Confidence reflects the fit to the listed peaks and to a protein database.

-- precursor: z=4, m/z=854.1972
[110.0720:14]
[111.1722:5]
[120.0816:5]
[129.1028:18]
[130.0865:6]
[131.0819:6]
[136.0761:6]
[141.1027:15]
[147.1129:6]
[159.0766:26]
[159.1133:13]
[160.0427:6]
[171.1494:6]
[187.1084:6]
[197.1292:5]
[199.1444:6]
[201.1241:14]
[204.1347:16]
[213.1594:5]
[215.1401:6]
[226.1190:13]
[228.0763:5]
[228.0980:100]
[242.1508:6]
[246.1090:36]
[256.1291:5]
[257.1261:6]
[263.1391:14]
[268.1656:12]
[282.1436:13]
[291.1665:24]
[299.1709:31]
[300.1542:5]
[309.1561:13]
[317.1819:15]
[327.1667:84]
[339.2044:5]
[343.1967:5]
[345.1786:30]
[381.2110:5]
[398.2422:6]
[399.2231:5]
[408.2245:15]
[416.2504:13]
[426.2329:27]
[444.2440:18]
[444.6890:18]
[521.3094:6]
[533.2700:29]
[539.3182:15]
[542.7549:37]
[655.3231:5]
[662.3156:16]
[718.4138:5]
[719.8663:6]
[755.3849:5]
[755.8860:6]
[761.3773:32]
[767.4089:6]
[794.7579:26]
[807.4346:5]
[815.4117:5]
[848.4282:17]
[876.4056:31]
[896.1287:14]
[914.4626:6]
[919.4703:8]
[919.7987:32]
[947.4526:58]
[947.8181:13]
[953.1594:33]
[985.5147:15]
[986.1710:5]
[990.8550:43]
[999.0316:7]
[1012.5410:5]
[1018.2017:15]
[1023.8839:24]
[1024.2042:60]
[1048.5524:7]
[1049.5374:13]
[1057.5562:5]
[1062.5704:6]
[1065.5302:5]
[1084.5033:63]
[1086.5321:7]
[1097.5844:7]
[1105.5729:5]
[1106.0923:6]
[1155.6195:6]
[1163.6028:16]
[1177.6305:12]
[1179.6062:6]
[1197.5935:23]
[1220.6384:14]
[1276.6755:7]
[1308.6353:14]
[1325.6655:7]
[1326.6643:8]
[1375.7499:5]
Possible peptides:
1. TGSVVLTASTDLRGYVVGQALQLHADVENQSGK: 0.99
Error: +0.3 ppm; Organism: Homo sapiens; Precursor neutral mass: 3412.760 Da
Marked peaks: 147.1129 [y1 +K] | 204.1347 [y2 +G] | 291.1665 [y3 +S] | 533.2700 [y5 +NQ] | 662.3156 [y6 +E] | 761.3773 [y7 +V] | 876.4056 [y8 +D] | 947.4526 [y9 +A] | 1084.5033 [y10 +H] | 542.7549 [y10++] | 1197.5935 [y11 +L] | 1325.6655 [y12 +Q] | 719.8663 [y13++ +L] | 755.3849 [y14++ +A] | 794.7579 [y22+++] | 919.4703 [y26+++] | 953.1594 [y27+++ +T] | 990.8550 [y28+++ +L] | 1023.8839 [y29+++ +V] | 159.0766 [b2 +TG] | 246.1090 [b3 +S] | 345.1786 [b4 +V] | 444.2440 [b5 +V] | 129.1028 [y1-H2O] | 130.0865 [y1-NH3] | 187.1084 [y2-NH3] | 1308.6353 [y12-NH3] | 228.0980 [b3-H2O] | 327.1667 [b4-H2O] | 426.2329 [b5-H2O] | 539.3182 [b6-H2O] | 131.0819 [a2] | 317.1819 [a4] | 416.2504 [a5] | 171.1494 [internal-VV-CO] | 197.1292 [internal-LT-H2O] | 199.1444 [internal-VV] | 213.1594 [internal-VL] | 215.1401 [internal-LT] | 242.1508 [internal-LQ] | 257.1261 [internal-GQA] | 263.1391 [internal-YV] | 343.1967 [internal-GSVV] | 110.0720 [immonium H] | 136.0761 [immonium Y] | 755.8860 [y14++ isotope] | 1326.6643 [y12 isotope]

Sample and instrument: Source organism: Homo sapiens. Digest: trypsin. Frag. method: HCD.